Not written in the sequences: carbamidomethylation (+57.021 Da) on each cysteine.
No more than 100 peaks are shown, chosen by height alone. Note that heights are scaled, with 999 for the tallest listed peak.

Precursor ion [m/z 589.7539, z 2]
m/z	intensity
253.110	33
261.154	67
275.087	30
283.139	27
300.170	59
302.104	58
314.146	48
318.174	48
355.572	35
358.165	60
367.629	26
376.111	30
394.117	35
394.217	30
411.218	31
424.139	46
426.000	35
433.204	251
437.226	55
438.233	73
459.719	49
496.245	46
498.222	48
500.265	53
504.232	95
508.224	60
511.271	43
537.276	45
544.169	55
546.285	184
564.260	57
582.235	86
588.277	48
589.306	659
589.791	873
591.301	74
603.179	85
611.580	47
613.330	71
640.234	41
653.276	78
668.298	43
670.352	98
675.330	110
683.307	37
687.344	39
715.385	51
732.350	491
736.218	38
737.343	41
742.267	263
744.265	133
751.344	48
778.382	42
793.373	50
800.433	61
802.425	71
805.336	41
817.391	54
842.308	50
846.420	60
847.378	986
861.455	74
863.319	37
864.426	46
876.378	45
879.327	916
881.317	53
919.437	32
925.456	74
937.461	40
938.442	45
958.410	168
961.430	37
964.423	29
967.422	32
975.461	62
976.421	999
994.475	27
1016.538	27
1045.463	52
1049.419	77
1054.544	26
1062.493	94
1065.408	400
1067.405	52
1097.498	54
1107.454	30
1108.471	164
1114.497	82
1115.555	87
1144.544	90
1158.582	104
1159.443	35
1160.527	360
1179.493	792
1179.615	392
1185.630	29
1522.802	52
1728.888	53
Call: AMEDGEIDGNK
Certainty: 99%
Not ruled out: n/a
Mods: none | Chemical formula: C46H75N13O21S | Bonds covered: 9 of 10 | Protein: Nucleolin (Ncl, P09405) | Residues: 626-636 | Organism: Mus musculus | Measured neutral mass: 1177.493 Da | Cleavage: one end was not made by the enzyme | Order not fixed by the main ion series: N10-K11
Peak identities: y2 (261.154) | y3 (318.174) | y7-NH3(2+) (358.165) | y4 (433.204) | y5 (546.285) | y6 (675.330) | y7 (732.350) | y8 (847.378) | y9-H2O (958.410) | y9 (976.421) | y10 (1107.454)

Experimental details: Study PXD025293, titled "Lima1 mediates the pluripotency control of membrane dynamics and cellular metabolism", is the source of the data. Sampled organism(s): Mus musculus. Proteins were subjected to digestion with trypsin. These spectra were measured on timsTOF Pro. Note that fragments of known charge are reported as if singly charged.